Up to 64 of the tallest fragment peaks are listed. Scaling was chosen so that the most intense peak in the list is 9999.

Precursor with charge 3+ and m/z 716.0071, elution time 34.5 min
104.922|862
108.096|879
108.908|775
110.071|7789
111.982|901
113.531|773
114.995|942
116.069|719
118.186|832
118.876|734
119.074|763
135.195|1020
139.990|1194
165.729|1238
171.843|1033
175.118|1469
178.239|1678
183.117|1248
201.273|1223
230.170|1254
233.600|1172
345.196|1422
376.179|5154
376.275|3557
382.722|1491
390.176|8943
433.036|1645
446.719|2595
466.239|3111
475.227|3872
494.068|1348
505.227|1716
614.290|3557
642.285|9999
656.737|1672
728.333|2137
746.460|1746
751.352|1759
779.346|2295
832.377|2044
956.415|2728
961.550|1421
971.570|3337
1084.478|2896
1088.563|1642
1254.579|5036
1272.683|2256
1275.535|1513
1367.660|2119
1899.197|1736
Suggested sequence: [TMT6plex]-DC[Carbamidomethyl]HHLGIQNNFDYQR
Estimated probability: 0.99
Molecular formula: C89[13C]4H137N28[15N]O28S; Precursor error: -0.9 ppm; Share of listed intensity explained: 59%; Source protein: Deoxynucleoside triphosphate triphosphohydrolase SAMHD1 (SAMHD1, A0ABI8AJ15); Residues: 319-333; Precursor neutral mass: 2144.999 Da; Residues the ladder does not order: F11-D12, Y13-Q14
Fragment ions: 110.07 is imm(H), 175.12 is y1, 230.17 is cleaved tag, 345.20 is b1, 390.18 is b4 2+, 446.72 is b5 2+, 466.24 is y3, 475.23 is b6 2+, 505.23 is b2, 614.29 is a3, 642.29 is b3, 728.33 is y5, 751.35 is a4, 779.35 is b4, 832.38 is b12-NH3 2+, 956.42 is y7, 1084.48 is y8, 1254.58 is y10, 1367.66 is y11

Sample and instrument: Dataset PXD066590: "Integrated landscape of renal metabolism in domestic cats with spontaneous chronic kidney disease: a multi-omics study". The specimen is from Felis catus. Sample conditions: material: kidney cortex. Protease for the digest: trypsin. Measurements were performed with Orbitrap Fusion Lumos as the instrument.